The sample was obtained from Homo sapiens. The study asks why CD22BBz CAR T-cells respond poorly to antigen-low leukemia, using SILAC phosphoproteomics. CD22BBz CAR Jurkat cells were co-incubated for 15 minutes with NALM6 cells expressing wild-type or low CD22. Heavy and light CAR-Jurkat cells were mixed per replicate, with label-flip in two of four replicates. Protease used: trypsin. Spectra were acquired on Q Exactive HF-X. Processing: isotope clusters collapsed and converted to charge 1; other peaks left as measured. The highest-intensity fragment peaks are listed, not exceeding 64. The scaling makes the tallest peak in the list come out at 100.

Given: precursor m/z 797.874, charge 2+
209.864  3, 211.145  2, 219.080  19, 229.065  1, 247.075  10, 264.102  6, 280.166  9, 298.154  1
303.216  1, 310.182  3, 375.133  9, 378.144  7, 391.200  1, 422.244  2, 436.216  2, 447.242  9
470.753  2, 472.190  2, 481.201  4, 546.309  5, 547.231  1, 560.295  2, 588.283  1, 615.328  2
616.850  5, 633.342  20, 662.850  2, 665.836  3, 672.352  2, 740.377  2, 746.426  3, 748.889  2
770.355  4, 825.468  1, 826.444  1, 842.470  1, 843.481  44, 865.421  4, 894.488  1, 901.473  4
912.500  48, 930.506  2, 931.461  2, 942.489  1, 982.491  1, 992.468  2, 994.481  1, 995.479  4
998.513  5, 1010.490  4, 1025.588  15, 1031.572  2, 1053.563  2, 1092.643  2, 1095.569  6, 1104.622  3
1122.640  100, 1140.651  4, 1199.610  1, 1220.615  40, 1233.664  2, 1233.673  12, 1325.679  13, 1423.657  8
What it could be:
* DMQPLS[+79.9663]PISVHER[+6.0201] - 0.99
Modified residues: phosphorylation on S6 and a heavy SILAC label on R13
Theoretical neutral mass: 1593.7318 Da
Bond coverage: 9 of 12
Organism: Homo sapiens
Observed mass: 1593.733 Da
Marked peaks:
209.864  3 <none>, 211.145  2 <internal-PL>, 219.080  19 <a2>, 229.065  1 <b2-H2O>, 247.075  10 <b2>, 264.102  6 <none>, 280.166  9 <none>, 298.154  1 <none>
303.216  1 <none>, 310.182  3 <y2>, 375.133  9 <b3>, 378.144  7 <internal-PLS[+79.9663]>, 391.200  1 <none>, 422.244  2 <y7++>, 436.216  2 <none>, 447.242  9 <y3>
470.753  2 <none>, 472.190  2 <b4>, 481.201  4 <none>, 546.309  5 <y4>, 547.231  1 <none>, 560.295  2 <none>, 588.283  1 <internal-PLS[+79.9663]PI>, 615.328  2 <y5-H2O>
616.850  5 <none>, 633.342  20 <y5>, 662.850  2 <none>, 665.836  3 <y11-H2O++>, 672.352  2 <none>, 740.377  2 <none>, 746.426  3 <y6>, 748.889  2 <precursor-H3PO4++>
770.355  4 <none>, 825.468  1 <y7-H2O>, 826.444  1 <none>, 842.470  1 <none>, 843.481  44 <y7>, 865.421  4 <none>, 894.488  1 <none>, 901.473  4 <none>
912.500  48 <y8-H3PO4>, 930.506  2 <none>, 931.461  2 <none>, 942.489  1 <none>, 982.491  1 <none>, 992.468  2 <y8-H2O>, 994.481  1 <none>, 995.479  4 <none>
998.513  5 <none>, 1010.490  4 <none>, 1025.588  15 <y9-H3PO4>, 1031.572  2 <none>, 1053.563  2 <none>, 1092.643  2 <none>, 1095.569  6 <none>, 1104.622  3 <none>
1122.640  100 <y10-H3PO4>, 1140.651  4 <none>, 1199.610  1 <none>, 1220.615  40 <y10>, 1233.664  2 <none>, 1233.673  12 <none>, 1325.679  13 <none>, 1423.657  8 <none>